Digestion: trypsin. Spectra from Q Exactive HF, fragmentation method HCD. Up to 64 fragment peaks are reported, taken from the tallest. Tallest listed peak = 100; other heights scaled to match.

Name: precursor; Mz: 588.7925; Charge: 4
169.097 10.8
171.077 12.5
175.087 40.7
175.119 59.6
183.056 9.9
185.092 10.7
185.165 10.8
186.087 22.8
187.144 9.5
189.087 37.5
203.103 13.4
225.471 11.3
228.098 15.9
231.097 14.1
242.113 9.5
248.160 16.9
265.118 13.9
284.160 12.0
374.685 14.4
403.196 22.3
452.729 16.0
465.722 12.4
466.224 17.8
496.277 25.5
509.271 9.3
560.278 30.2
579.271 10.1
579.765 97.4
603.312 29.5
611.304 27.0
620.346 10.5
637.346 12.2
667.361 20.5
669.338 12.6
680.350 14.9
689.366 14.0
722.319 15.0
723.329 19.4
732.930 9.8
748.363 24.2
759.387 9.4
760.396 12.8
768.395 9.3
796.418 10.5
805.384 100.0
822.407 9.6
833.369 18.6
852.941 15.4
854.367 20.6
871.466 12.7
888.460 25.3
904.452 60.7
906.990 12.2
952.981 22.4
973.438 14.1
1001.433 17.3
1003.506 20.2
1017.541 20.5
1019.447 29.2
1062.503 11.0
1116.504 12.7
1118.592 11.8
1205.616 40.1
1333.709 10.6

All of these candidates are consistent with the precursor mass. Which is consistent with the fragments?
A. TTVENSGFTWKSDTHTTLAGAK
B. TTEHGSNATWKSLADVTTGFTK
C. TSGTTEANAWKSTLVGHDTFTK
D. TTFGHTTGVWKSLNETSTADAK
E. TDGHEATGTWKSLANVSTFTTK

C
Matches (b and y ions) = 3 for A, 2 for B, 25 for C, 1 for D and 4 for E.

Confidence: 0.99
Assigned peaks: 171.077 b2-H2O | 185.092 int(TT-H2O) | 186.087 int(AN) | 189.087 b2 | 203.103 int(TT) | 228.098 b3-H2O | 231.097 int(TE) | 248.160 y2 | 374.685 y6++ | 403.196 y7++ | 452.729 y8++ | 496.277 y4 | 509.271 y9++ | 603.312 y11++ | 611.304 y5 | 667.361 y12++ | 669.338 y18+++ | 748.363 y6 | 760.396 y13++ | 805.384 y7 | 833.369 b9 | 852.941 y15++ | 888.460 y16++ | 904.452 y8 | 952.981 y17++ | 1001.433 b10-H2O | 1003.506 y18++ | 1017.541 y9 | 1019.447 b10 | 1118.592 y10 | 1205.616 y11 | 1333.709 y12